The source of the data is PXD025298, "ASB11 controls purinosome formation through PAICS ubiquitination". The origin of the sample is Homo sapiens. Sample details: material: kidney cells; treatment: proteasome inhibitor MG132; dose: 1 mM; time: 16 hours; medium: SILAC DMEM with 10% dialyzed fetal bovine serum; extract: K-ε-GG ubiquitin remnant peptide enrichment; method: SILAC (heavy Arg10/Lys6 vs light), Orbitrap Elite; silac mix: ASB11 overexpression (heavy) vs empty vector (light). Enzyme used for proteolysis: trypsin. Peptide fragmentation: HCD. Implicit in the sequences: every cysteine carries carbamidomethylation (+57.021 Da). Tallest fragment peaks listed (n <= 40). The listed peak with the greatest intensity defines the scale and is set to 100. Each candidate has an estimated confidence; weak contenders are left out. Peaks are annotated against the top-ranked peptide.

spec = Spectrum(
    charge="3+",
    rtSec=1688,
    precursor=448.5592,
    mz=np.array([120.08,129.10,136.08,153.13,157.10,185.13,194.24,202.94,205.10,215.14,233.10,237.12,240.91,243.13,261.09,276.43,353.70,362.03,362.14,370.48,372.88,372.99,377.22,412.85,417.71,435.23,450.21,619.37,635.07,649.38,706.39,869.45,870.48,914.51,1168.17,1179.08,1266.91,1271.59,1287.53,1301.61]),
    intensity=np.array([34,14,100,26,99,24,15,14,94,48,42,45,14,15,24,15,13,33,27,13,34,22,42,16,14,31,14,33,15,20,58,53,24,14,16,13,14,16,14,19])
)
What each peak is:
136.08 → imm(Y)
205.10 → a2
215.14 → internal EI-CO
233.10 → b2
243.13 → internal EI
261.09 → internal ME
353.70 → y5 2+
362.14 → b3
377.22 → y3
435.23 → y6 2+
619.37 → y4
706.39 → y5
869.45 → y6
Rank 1: TMEIYSK[GG]TTR
Confidence: 99%
Modified residues: a diglycine remnant of ubiquitin on K7
Calculated monoisotopic mass: 1342.6551 Da
Precursor mass error: +0.5 ppm
Matched intensity: 49%
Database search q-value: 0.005
Protein: Replication factor C subunit 2 (RFC2, P35250)
Protein positions: 157-166
Taxon: Homo sapiens
Stretches of unproven order: T1-M2, T8-R10